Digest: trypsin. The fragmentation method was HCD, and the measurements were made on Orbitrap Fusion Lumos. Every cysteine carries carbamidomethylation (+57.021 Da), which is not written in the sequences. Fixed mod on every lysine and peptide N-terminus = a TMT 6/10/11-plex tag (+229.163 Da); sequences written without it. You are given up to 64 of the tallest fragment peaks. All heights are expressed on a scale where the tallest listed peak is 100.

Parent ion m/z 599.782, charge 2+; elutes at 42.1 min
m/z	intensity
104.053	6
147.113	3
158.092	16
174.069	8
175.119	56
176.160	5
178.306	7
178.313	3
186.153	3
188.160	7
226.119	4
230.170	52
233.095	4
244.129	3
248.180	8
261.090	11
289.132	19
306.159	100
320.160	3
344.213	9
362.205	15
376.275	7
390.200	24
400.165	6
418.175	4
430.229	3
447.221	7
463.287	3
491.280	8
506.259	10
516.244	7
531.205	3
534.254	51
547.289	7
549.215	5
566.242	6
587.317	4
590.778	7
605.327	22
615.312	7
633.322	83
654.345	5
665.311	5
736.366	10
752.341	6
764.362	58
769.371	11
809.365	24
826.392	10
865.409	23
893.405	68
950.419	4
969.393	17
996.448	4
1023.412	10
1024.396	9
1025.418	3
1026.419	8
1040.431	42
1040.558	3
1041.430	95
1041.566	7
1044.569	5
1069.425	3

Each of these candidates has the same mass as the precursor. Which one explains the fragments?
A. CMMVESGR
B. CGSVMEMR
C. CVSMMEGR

Option B, CGSVMEMR. Count of matched b and y ions: 4 for A, 12 for B and 3 for C.

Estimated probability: 0.99
Assigned peaks: 175.119 y1 | 306.159 y2 | 566.242 y4 | 665.311 y5 | 752.341 y6 | 809.365 y7 | 390.200 b1 | 447.221 b2 | 534.254 b3 | 633.322 b4 | 764.362 b5 | 893.405 b6 | 158.092 y1-NH3 | 289.132 y2-NH3 | 418.175 y3-NH3 | 549.215 y4-NH3 | 516.244 b3-H2O | 615.312 b4-H2O | 362.205 a1 | 506.259 a3 | 605.327 a4 | 736.366 a5 | 865.409 a6 | 590.778 parent-H2O^2 | 226.119 int. GSV-H2O | 233.095 int. ME-CO | 244.129 int. GSV | 261.090 int. ME | 104.053 immonium M | 230.170 whole tag